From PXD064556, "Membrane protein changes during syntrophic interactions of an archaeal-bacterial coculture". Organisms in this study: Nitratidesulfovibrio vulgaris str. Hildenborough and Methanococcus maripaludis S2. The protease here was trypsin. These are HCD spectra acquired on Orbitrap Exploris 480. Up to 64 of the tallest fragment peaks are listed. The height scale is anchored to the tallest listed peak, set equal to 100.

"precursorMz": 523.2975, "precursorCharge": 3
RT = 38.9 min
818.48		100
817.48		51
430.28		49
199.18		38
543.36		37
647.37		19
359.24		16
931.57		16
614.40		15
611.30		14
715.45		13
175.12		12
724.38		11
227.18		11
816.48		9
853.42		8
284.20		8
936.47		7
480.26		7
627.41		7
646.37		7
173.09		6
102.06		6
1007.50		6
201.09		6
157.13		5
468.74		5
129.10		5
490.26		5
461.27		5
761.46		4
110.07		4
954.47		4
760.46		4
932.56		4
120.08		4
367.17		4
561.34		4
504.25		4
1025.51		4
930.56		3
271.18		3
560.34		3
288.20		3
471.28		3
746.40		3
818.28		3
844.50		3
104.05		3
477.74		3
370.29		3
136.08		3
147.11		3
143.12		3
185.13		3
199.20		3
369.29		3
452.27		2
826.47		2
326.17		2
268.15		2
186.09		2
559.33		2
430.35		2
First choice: GATHLMLETALAALR
Confidence: high, 99%
Modified residues: none
Explained intensity: 38%
Backbone bonds with an ion: 11 of 14
Protein: UvrABC system protein C (uvrC, Q72DX8)
Position in protein: 385-399
Species: Nitratidesulfovibrio vulgaris
Order not shown by the fragments: G1-H4
Peaks accounted for: 102.06 E immonium; 104.05 M immonium; 110.07 H immonium; 175.12 y1; 271.18 y2-NH3; 288.20 y2; 359.24 y3; 367.17 b4; 430.28 y4; 468.74 b9-H2O^2; 477.74 b9^2; 480.26 b5; 504.25 b10-H2O^2; 543.36 y5; 611.30 b6; 614.40 y6; 715.45 y7; 724.38 b7; 844.50 y8; 853.42 b8; 954.47 b9; 1007.50 b10-H2O; 1025.51 b10